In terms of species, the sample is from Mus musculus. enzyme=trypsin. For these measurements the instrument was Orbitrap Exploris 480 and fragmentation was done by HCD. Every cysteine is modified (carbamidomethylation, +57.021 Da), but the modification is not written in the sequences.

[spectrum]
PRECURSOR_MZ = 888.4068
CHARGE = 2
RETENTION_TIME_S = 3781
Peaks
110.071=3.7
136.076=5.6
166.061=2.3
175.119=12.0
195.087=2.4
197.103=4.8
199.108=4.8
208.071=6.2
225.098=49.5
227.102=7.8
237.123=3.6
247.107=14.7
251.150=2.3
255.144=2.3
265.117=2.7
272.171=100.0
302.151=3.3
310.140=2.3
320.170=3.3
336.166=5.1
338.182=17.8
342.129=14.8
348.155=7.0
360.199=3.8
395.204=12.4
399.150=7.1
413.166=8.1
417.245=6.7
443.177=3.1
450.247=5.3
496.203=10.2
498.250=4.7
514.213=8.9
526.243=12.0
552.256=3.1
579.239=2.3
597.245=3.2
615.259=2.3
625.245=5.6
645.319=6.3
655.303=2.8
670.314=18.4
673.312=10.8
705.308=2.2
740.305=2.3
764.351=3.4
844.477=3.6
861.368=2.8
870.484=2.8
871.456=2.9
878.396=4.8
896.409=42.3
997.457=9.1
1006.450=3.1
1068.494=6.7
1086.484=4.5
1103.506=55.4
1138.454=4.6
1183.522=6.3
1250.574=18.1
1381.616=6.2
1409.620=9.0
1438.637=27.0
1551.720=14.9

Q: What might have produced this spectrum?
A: SHLGMFPQNSTSEANR (0.99)

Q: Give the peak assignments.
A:
  110.071 imm(H)
  175.119 y1
  197.103 a2
  225.098 b2
  251.150 int. HL
  302.151 int. LGM
  320.170 b3-H2O
  338.182 b3
  360.199 y3
  395.204 b4
  498.250 a5
  526.243 b5
  552.256 y10(2+)
  645.319 a6
  655.303 b6-H2O
  673.312 b6
  764.351 y7
  861.368 y8-NH3
  878.396 y8
  1006.450 y9
  1086.484 y10-NH3
  1103.506 y10
  1183.522 b11-NH3
  1250.574 y11
  1381.616 y12
  1438.637 y13
  1551.720 y14

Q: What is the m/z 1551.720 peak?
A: m/z 1551.720: y14, the last 14 residues (LGMFPQNSTSEANR), charge 1+.

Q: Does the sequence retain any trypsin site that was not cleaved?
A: Count: 0.